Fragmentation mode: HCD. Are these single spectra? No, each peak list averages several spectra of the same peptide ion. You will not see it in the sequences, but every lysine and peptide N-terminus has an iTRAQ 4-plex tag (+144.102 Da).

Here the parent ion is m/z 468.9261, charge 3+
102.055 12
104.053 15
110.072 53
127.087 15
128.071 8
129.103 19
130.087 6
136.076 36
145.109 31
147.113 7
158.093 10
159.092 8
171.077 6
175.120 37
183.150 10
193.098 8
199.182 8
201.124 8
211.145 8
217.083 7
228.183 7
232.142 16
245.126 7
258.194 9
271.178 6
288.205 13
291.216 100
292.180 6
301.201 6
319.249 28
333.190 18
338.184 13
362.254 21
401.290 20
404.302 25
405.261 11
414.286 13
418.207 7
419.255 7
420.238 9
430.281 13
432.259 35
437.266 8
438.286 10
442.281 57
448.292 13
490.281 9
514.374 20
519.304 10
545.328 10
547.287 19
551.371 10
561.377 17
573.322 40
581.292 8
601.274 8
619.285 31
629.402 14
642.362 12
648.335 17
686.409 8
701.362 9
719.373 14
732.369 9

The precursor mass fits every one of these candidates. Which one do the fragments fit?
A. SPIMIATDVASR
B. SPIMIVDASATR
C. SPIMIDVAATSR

Choice A (SPIMIATDVASR).

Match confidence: secure, 99%
Explained peaks:
mz,ion
104.053,imm(M)
145.109,tag ion
158.093,y1-NH3
175.120,y1
232.142,b1
245.126,y2-NH3
301.201,a2
333.190,y3
414.286,a3
432.259,y4
442.281,b3
545.328,a4
547.287,y5
573.322,b4
648.335,y6
686.409,b5
701.362,y7-H2O
719.373,y7